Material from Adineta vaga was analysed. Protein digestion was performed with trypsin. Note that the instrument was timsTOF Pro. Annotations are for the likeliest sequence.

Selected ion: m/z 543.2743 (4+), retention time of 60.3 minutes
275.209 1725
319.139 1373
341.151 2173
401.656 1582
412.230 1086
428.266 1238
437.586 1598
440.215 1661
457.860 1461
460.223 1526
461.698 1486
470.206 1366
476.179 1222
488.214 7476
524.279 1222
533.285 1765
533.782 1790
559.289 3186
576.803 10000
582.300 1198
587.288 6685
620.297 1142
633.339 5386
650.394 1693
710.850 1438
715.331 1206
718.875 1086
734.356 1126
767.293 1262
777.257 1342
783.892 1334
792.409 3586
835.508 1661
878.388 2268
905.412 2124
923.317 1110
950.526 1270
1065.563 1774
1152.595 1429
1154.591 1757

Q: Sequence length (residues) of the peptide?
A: A total of 19 residues.

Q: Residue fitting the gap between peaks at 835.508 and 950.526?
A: Peak-to-peak difference 115.018; matches aspartate (D), residue mass 115.027.

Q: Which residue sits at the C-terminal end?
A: Lysine (K).

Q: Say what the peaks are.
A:
m/z 275.21: y2
m/z 319.14: internal-FGN
m/z 440.22: internal-PNEV
m/z 460.22: a4
m/z 470.21: b4-H2O
m/z 488.21: b4
m/z 524.28: y9-H2O²⁺
m/z 533.29: y9²⁺
m/z 533.78: y9²⁺ isotope
m/z 559.29: a5
m/z 576.80: y10²⁺
m/z 587.29: b5
m/z 633.34: y11²⁺
m/z 650.39: y5
m/z 718.88: y13²⁺
m/z 734.36: b6
m/z 783.89: y14-NH3²⁺
m/z 792.41: y14²⁺
m/z 835.51: y7
m/z 905.41: b8
m/z 950.53: y8
m/z 1065.56: y9
m/z 1152.60: y10

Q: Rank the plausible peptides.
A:
  FPNEVFGNISDDGKDFIKK, high